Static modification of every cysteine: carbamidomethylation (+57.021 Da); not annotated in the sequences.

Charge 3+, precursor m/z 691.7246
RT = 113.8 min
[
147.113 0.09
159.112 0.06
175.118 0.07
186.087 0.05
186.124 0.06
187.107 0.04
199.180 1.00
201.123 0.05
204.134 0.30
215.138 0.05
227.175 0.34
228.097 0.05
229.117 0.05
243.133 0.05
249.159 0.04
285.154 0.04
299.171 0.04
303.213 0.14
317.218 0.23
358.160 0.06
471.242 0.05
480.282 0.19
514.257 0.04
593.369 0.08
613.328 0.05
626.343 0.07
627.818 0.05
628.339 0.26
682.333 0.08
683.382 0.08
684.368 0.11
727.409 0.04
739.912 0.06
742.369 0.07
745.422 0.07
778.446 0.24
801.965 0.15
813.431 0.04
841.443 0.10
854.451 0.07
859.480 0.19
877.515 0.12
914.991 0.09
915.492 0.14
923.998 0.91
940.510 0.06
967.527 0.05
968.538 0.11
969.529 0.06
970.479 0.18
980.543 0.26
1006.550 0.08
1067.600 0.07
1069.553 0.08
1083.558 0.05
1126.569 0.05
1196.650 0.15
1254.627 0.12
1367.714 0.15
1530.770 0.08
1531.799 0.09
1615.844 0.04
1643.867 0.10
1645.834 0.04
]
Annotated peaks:
mz,ion
147.113,y1
159.112,y3 2+
186.087,internal GQ
186.124,y2-H2O
187.107,y2-NH3
199.180,a2
201.123,internal DL-CO
204.134,y2
215.138,internal IE-CO
227.175,b2
229.117,internal DL
243.133,internal IE
285.154,internal VGQ
299.171,internal GQL
317.218,y3
358.160,internal IED
471.242,b4
480.282,y4
514.257,internal REVE
593.369,y5
745.422,y13 2+
778.446,y7
801.965,y14 2+
859.480,y15 2+
877.515,y8
914.991,y16-H2O 2+
915.492,y16-NH3 2+
923.998,y16 2+
968.538,b8
980.543,y17 2+
1006.550,y9
1067.600,b9
1196.650,b10
Suggested sequence: IIEDLVREVEVGQLYLGK
Chance of being right: 99%
PTMs: none | Chemical formula: C94H157N23O29 | Monoisotopic mass: 2072.1518 Da | Mass error: +0.1 ppm | Backbone bonds with an ion: 14 of 17 | Protein match: Polyribonucleotide nucleotidyltransferase (pnp, A0ABM5LWP3) | Neutral mass: 2072.152 Da | Residues the ladder does not order: V6-E8, G12-Q13

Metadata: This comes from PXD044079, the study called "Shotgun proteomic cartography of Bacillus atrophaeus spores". The sample comes from Bacillus atrophaeus ATCC 9372. Conditions of this sample: strain: ATCC 9372; material: spores; extract: SDS-PAGE single band, trypsin digest. Digestion of the proteins employed trypsin. Tandem mass spectra were obtained on Q Exactive HF.